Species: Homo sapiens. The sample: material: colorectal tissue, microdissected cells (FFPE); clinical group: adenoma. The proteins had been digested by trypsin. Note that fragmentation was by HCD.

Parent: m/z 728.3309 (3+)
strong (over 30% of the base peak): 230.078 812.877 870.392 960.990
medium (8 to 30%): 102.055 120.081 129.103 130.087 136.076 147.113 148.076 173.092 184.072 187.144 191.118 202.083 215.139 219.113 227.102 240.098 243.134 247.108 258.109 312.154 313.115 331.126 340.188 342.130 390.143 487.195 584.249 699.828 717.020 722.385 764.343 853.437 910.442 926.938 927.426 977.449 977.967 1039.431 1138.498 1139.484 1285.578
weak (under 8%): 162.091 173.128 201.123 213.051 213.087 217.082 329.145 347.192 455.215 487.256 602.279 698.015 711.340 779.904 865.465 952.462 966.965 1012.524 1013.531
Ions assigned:
ion	m/z
E immonium	102.055
F immonium	120.081
y1-H2O	129.103
y1-NH3	130.087
y1	147.113
int TL-CO	187.144
a2	202.083
b2-NH3	213.051
int DP	213.087
int TL	215.139
int DT	217.082
int PE	227.102
b2	230.078
int EL	243.134
b3-H2O	313.115
b3	331.126
int PEL	340.188
int DPE	342.130
int LDPE	455.215
int PELF	487.256
y11++	699.828
y12++	764.343
y13++	812.877
y14++	870.392
y15++	926.938
y16++	977.449
y8	1039.431
y9	1138.498
y10	1285.578
Peptide: NDTLDPELFVEC[+57.0215]TEC[+57.0215]GRK (very strong, 99%)
PTMs: carbamidomethylation on C12 and carbamidomethylation on C15
Chemical formula: C90H143N25O34S2
Calculated mass: 2181.9671 Da
Precursor error: +1.7 ppm
Intensity explained: 56%
Bond coverage: 10 of 17
Organism: Homo sapiens
Measured neutral mass: 2181.971 Da
Order taken from the database: N1-D2, E11-R17